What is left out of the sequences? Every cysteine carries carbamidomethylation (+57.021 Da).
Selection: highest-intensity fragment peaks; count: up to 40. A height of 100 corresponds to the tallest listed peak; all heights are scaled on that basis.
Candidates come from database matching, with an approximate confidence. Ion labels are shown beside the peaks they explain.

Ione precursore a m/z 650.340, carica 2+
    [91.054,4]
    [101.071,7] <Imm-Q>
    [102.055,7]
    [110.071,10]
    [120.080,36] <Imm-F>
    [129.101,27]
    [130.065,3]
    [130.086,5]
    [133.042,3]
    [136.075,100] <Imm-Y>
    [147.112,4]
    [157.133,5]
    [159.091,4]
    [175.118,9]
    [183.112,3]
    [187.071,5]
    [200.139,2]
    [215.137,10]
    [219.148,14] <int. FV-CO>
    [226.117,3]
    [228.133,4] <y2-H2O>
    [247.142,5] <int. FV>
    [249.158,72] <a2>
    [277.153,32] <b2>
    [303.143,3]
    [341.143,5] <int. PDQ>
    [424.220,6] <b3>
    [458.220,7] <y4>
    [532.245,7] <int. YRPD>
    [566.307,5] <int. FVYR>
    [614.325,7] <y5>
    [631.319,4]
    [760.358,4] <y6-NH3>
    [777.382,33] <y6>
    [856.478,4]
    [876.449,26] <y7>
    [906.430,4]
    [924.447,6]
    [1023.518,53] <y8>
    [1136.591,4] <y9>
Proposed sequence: YLFVYRPDQV (prob. 99%)
Bonds covered: 6 of 9
Protein: Deoxyribonuclease-1 (DNASE1, P24855)
Residues: 102-111
Organism: Homo sapiens
Order taken from the database: P7-V10

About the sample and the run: The sample comes from Homo sapiens. Urine proteins processed on an MStern blot membrane plate, digested, analysed by LC-MS/MS on a Q Exactive with a 75 min gradient in DDA mode, 4 ul injection. Fragmentation was carried out by HCD.